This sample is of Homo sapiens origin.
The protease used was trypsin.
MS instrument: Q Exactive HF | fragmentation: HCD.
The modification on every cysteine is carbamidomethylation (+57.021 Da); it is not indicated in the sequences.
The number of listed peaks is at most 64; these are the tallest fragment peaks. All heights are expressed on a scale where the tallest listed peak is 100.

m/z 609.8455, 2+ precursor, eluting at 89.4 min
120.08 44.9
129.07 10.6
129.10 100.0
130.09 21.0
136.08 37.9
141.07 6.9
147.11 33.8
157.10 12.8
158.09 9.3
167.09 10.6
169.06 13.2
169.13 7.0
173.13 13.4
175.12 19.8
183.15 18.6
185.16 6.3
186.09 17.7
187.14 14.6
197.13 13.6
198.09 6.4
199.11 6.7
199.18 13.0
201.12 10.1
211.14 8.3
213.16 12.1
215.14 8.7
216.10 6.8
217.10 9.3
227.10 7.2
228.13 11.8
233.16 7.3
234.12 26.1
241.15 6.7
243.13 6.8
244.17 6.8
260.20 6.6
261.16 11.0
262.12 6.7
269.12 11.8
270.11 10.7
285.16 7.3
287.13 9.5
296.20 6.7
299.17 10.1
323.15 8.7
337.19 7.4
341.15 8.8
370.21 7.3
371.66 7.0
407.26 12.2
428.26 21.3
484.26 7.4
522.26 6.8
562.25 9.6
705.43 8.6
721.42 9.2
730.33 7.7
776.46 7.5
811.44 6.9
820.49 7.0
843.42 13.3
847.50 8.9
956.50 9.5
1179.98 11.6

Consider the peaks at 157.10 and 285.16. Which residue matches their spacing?
The spacing comes out at 128.06. That corresponds to glutamine (Q), residue mass 128.06.

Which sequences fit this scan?
GVQSAAVQAFLK
Confidence: almost certain, 99%
Not ruled out: none in contention

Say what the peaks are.
147.11 y(1), 260.20 y(2), 407.26 y(3), 705.43 y(6), 776.46 y(7), 847.50 y(8), 157.10 b(2), 285.16 b(3), 130.09 y(1)-NH3, 129.10 a(2), 269.12 internal QSA-H2O, 287.13 internal QSA, 299.17 internal AVQ, 370.21 internal AAVQ, 120.08 F immonium

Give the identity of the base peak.
m/z 129.10 is due to a(2), that is, the first 2 residues (GV), charge 1+, minus CO.

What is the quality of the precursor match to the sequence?
Calculation gives m/z 609.8457, hence an error of -0.3 ppm.

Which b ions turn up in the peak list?
b2 and b3.